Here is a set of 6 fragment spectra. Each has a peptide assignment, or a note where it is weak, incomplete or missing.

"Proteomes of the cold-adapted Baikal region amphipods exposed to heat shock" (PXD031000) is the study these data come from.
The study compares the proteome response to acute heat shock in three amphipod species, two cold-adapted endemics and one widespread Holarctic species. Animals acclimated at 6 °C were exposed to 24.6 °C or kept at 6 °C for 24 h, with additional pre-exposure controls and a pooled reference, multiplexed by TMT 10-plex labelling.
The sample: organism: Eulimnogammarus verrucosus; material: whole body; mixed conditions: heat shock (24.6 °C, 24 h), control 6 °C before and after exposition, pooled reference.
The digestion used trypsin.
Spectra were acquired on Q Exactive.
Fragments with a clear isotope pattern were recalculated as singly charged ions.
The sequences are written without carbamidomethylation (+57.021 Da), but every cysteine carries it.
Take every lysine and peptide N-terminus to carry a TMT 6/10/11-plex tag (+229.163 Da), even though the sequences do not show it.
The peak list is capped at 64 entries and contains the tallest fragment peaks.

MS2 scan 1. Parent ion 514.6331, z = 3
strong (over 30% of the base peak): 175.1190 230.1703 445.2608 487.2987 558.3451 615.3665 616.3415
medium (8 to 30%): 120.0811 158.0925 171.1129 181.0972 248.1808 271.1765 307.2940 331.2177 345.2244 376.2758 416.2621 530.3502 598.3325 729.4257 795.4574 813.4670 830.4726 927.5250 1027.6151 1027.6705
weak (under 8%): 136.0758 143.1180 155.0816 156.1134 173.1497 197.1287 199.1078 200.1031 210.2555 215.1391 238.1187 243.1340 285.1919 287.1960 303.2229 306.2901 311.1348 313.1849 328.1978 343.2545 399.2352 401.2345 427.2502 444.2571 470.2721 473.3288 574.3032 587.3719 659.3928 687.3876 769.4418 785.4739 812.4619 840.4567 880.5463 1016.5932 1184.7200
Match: TNLGPTLEAAGLR
Probability: 99%
Fragment annotation: 175.12 is y1 | 345.22 is y3 | 416.26 is y4 | 487.30 is y5 | 616.34 is y6 | 729.43 is y7 | 830.47 is y8 | 927.53 is y9 | 331.22 is b1 | 445.26 is b2 | 558.35 is b3 | 615.37 is b4 | 813.47 is b6 | 158.09 is y1-NH3 | 271.18 is y2-NH3 | 328.20 is y3-NH3 | 399.24 is y4-NH3 | 470.27 is y5-NH3 | 812.46 is y8-H2O | 427.25 is b2-H2O | 795.46 is b6-H2O | 303.22 is a1 | 530.35 is a3 | 587.37 is a4 | 785.47 is a6 | 143.12 is internal-LG-CO | 155.08 is internal-GP | 171.11 is internal-LG | 181.10 is internal-PT-H2O | 197.13 is internal-TL-H2O | 199.11 is internal-PT | 200.10 is internal-AAG | 215.14 is internal-TL | 243.13 is internal-LE | 313.18 is internal-AAGL | 230.17 is cleaved tag

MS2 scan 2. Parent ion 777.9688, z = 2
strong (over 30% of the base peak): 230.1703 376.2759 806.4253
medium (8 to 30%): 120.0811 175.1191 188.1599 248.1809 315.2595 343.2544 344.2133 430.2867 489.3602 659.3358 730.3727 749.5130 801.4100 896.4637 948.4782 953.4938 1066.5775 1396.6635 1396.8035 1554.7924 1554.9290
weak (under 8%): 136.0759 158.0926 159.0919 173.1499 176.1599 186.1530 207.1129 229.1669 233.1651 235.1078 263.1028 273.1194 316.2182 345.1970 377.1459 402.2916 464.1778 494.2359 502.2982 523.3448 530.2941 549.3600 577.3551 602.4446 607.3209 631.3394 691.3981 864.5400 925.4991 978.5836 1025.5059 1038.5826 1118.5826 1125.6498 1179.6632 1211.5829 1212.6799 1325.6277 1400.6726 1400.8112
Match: ISFNDFIIK
Probability: 99%
Fragment annotation: 376.28 is y1 | 489.36 is y2 | 602.44 is y3 | 749.51 is y4 | 864.54 is y5 | 978.58 is y6 | 1125.65 is y7 | 1212.68 is y8 | 343.25 is b1 | 430.29 is b2 | 577.36 is b3 | 691.40 is b4 | 806.43 is b5 | 953.49 is b6 | 1066.58 is b7 | 1179.66 is b8 | 315.26 is a1 | 402.29 is a2 | 549.36 is a3 | 925.50 is a6 | 1038.58 is a7 | 1554.93 is precursor | 207.11 is internal-SF-CO | 235.11 is internal-SF | 263.10 is internal-DF | 377.15 is internal-FND | 464.18 is internal-SFND | 120.08 is immonium F | 230.17 is cleaved tag

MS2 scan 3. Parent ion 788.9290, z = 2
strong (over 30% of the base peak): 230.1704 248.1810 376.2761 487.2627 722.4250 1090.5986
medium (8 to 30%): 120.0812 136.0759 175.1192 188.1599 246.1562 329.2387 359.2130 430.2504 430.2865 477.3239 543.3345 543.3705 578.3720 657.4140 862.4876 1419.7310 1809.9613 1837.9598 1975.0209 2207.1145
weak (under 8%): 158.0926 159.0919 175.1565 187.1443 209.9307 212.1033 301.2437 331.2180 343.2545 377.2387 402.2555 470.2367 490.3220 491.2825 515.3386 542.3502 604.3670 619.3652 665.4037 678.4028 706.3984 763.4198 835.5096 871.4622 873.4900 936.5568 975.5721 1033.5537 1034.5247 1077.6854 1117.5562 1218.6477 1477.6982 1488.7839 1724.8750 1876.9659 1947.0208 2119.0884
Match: EALYGVLDPNTR
Probability: 99%
Fragment annotation: 175.12 is y1 | 487.26 is y4 | 871.46 is y8 | 1034.52 is y9 | 1218.65 is y11 | 359.21 is b1 | 430.25 is b2 | 543.33 is b3 | 706.40 is b4 | 763.42 is b5 | 862.49 is b6 | 975.57 is b7 | 1090.60 is b8 | 158.09 is y1-NH3 | 470.24 is y4-NH3 | 331.22 is a1 | 402.26 is a2 | 515.34 is a3 | 678.40 is a4 | 136.08 is immonium Y | 230.17 is cleaved tag

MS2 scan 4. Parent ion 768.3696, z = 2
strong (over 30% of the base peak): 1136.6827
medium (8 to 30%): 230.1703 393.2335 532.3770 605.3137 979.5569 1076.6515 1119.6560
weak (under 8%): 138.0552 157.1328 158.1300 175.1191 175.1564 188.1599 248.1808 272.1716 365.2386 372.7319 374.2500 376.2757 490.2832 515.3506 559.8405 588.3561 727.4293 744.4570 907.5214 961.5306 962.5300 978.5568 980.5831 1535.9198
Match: not identified

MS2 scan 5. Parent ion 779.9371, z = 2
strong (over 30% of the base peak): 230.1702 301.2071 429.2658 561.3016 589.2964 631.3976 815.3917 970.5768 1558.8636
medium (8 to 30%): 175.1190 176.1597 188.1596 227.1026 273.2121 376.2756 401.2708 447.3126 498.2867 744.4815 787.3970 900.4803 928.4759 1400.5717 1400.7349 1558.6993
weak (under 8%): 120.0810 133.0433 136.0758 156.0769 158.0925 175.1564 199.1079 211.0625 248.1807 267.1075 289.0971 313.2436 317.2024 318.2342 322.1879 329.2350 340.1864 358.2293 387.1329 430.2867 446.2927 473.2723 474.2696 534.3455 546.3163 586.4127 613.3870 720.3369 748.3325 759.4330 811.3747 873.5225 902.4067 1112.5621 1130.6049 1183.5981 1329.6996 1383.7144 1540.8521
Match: unknown

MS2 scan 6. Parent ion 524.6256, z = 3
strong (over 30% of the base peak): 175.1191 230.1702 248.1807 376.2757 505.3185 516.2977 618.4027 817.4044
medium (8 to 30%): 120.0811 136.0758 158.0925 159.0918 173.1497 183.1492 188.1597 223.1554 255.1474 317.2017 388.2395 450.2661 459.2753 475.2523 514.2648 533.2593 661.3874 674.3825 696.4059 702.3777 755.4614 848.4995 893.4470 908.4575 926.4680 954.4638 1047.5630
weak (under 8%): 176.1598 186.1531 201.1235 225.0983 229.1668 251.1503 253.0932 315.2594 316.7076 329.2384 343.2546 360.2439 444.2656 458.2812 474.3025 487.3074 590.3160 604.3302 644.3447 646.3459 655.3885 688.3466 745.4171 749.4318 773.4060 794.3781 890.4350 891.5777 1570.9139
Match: SAAGWDHIEK
Probability: 99%
Fragment annotation: 376.28 is y1 | 505.32 is y2 | 618.40 is y3 | 755.46 is y4 | 317.20 is b1 | 388.24 is b2 | 459.28 is b3 | 516.30 is b4 | 702.38 is b5 | 817.40 is b6 | 954.46 is b7 | 487.31 is y2-H2O | 360.24 is a2 | 674.38 is a5 | 926.47 is a7 | 223.16 is internal-HI-CO | 225.10 is internal-DH-CO | 251.15 is internal-HI | 253.09 is internal-DH | 159.09 is immonium W | 230.17 is cleaved tag